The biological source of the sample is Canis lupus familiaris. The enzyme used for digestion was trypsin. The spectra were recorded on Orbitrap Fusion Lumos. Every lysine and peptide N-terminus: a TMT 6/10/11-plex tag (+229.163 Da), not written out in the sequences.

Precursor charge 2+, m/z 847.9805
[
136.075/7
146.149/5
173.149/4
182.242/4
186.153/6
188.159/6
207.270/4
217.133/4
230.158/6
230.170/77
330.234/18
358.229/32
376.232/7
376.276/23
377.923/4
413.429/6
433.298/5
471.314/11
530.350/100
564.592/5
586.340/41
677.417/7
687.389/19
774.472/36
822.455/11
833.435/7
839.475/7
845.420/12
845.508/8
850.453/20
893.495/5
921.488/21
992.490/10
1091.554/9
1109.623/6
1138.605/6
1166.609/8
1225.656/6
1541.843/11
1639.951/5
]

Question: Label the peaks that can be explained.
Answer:
376.276: y1 +K
433.298: y2 +G
530.350: y3 +P
677.417: y4 +F
774.472: y5 +P
845.508: y6 +A
1109.623: y8 +TY
358.229: b1 +Q
471.314: b2 +L
586.340: b3 +D
687.389: b4 +T
850.453: b5 +Y
921.488: b6 +A
330.234: a1
822.455: a5
893.495: a6
839.475: p-NH3 2+
136.075: imm. Y
230.170: cleaved tag

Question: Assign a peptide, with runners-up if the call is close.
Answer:
1) QLDTYAPFPGK	confident

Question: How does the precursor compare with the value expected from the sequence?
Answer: Referenced to the computed m/z of 847.9795, the error is +1.1 ppm.

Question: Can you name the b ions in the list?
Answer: b1, b2, b3, b4, b5 and b6.